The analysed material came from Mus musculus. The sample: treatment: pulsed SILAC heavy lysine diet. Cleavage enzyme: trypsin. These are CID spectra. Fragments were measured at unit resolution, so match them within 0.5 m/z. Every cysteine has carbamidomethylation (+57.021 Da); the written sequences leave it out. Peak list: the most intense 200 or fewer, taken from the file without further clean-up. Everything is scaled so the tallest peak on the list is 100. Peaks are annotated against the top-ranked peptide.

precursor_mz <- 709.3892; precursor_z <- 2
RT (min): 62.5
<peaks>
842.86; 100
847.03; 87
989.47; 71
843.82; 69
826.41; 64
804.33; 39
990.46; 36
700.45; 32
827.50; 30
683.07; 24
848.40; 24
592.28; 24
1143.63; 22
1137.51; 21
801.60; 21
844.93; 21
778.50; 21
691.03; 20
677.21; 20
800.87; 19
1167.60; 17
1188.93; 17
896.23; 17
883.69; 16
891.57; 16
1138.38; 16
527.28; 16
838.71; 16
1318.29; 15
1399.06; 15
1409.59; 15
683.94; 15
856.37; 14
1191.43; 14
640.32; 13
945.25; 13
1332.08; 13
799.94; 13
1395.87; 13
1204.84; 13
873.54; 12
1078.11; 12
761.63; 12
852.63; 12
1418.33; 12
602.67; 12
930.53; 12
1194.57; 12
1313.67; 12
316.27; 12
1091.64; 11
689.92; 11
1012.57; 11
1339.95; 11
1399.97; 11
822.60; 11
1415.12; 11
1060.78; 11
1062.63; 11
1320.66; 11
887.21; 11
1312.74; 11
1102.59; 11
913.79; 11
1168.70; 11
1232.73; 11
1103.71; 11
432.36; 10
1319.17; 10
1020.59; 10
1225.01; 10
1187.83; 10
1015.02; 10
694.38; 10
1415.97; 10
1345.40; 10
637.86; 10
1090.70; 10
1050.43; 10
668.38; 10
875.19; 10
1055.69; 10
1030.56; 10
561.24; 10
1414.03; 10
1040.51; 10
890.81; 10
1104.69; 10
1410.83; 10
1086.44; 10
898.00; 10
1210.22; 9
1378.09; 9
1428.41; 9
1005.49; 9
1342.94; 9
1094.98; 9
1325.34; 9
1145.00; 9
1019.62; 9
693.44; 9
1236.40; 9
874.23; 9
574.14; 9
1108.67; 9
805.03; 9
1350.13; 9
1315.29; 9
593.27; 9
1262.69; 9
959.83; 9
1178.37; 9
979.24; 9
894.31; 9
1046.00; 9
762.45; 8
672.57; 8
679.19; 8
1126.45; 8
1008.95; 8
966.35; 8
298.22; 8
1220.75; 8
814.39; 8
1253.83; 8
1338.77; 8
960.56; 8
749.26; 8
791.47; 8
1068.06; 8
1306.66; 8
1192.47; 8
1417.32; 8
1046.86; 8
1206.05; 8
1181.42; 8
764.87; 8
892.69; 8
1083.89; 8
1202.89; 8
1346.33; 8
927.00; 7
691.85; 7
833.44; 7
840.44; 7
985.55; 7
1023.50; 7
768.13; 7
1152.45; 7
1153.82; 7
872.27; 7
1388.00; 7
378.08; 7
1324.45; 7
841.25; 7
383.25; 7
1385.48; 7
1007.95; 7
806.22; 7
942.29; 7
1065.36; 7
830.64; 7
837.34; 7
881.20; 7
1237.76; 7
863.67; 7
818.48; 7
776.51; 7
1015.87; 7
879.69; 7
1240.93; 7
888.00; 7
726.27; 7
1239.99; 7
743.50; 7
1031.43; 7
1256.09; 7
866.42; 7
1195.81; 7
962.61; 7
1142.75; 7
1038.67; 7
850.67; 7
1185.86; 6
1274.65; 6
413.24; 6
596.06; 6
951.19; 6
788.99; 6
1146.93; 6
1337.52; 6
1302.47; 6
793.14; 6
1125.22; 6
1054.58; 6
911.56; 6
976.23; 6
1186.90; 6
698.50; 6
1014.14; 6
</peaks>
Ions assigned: 413.24 is y3 +FLK(+6), 527.28 is y4 +N, 640.32 is y5 +I, 826.41 is y7 +GE, 989.47 is y8 +Y, 1102.59 is y9 +L, 316.27 is b3 +VDT, 592.28 is b5 +LY, 778.50 is b7 +GE, 891.57 is b8 +I, 1005.49 is b9 +N, 1152.45 is b10 +F, 298.22 is b3-H2O, 700.45 is precursor-H2O²⁺, 593.27 is b5 isotope, 827.50 is y7 isotope, 892.69 is b8 isotope, 990.46 is y8 isotope
ID: VDTLYGEINFLK(+6)
Estimated probability: 85%
Could also be: other, 15%
Modified residues: a heavy SILAC label on K12
Elemental formula: C60[13C]6H102N14O20
Error: +3.0 ppm
Matched intensity: 16%
Bonds covered: 7 of 11
Source protein: Keratin, type II cytoskeletal 1b (Krt77, Q6IFZ6)
Protein's organism: Mus musculus
Order not shown by the fragments: V1-T3, G6-E7, L11-K12